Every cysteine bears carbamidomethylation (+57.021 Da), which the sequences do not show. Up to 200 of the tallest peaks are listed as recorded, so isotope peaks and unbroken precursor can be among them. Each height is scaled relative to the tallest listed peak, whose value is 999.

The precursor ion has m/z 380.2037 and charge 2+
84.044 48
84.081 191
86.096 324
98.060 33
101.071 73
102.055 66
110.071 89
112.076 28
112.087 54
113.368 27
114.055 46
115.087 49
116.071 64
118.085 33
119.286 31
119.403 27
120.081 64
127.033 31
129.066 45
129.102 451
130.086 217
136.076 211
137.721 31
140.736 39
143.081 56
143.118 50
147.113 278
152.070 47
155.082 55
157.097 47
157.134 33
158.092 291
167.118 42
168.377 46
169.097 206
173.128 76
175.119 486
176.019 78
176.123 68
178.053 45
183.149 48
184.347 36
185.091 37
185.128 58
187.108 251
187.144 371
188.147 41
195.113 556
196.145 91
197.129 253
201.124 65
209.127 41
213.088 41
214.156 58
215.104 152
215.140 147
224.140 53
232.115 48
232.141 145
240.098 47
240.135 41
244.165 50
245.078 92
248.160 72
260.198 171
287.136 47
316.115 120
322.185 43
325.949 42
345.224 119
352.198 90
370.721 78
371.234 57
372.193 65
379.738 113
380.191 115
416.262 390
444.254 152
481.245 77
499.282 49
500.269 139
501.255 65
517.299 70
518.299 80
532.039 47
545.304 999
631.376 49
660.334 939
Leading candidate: VDEALGR
Confidence: 0.99
Modified residues: none
Calculated monoisotopic mass: 758.3923 Da
Precursor error: +0.8 ppm
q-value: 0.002
Protein match: Carbonic anhydrase 9 (CA9, Q16790)
Neutral mass: 758.393 Da
Matched peaks: 84.044 (imm(E-H2O)) | 86.096 (imm(L/I)) | 102.055 (imm(E)) | 112.087 (imm(R-NH3)) | 158.092 (y1-NH3) | 175.119 (y1) | 176.123 (y1 isotope) | 187.108 (a2) | 215.104 (b2) | 232.141 (y2) | 316.115 (int. DEA) | 345.224 (y3) | 416.262 (y4) | 545.304 (y5) | 660.334 (y6)

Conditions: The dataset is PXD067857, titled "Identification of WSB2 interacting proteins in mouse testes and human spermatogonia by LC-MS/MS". Organisms in this study: Homo sapiens and Mus musculus. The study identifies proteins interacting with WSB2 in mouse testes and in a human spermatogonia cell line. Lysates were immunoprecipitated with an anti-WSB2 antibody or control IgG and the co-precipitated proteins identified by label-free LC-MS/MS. The sample: material: spermatogonia cell line lysate; treatment: anti-WSB2 pull-down. The peptides result from digestion with trypsin. Instrument of acquisition: Orbitrap Fusion Lumos. Peaks come from MaxQuant's processed lists, in which most multiply charged fragments are given as 1+.